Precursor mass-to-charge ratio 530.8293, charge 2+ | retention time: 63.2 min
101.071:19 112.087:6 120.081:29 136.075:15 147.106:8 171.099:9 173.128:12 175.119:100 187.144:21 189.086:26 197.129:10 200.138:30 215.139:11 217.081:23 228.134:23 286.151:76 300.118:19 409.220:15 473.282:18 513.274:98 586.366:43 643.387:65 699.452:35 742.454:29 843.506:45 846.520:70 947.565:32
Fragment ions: imm. Q = 101.071; imm. R-17 = 112.087; imm. F = 120.081; y1 = 175.119; a2 = 187.144; b2-18 = 197.129; b2 = 215.139; y4 = 473.282; y5 = 586.366; y6 = 699.452; y7 = 846.520; y8 = 947.565
Match: ITFLLQAVR (confidence 0.99)
Mods: none | Molecular formula: C50H85N13O12 | Explained intensity: 44% | Backbone bonds with an ion: 6 of 8 | Residues whose order the peaks leave open: Q6-V8

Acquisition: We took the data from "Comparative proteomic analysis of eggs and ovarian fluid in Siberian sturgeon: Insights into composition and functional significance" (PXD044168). Species of origin: Acipenser baerii. Protein cleavage by trypsin. The measurements were made on Orbitrap Exploris 480.